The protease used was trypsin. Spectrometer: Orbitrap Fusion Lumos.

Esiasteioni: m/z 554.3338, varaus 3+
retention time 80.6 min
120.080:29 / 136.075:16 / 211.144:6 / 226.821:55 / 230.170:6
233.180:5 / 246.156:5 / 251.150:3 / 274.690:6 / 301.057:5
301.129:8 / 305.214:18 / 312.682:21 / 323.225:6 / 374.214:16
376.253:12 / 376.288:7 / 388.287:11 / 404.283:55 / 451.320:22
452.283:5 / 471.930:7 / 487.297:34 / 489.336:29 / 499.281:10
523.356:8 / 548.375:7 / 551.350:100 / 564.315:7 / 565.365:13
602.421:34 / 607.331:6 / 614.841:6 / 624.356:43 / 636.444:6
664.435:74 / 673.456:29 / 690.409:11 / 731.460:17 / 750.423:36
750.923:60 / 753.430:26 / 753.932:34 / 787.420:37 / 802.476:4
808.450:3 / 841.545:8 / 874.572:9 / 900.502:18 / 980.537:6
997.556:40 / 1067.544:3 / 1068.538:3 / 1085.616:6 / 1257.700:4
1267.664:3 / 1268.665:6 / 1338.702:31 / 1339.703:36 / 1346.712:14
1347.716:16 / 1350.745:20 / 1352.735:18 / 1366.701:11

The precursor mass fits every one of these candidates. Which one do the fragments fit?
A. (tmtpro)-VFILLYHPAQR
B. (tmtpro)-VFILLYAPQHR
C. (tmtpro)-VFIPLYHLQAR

Answer: C ((tmtpro)-VFIPLYHLQAR).

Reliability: 99%
Marked peaks:
* 246.156 = y2
* 374.214 = y3
* 487.297 = y4
* 624.356 = y5
* 312.682 = y5(2+)
* 787.420 = y6
* 900.502 = y7
* 997.556 = y8
* 499.281 = y8(2+)
* 1257.700 = y10
* 404.283 = b1
* 551.350 = b2
* 664.435 = b3
* 874.572 = b5
* 607.331 = y5-NH3
* 980.537 = y8-NH3
* 376.288 = a1
* 523.356 = a2
* 636.444 = a3
* 211.144 = IP internal
* 251.150 = HL internal
* 301.129 = YH internal
* 120.080 = imm(F)
* 136.075 = imm(Y)
* 305.214 = cleaved tag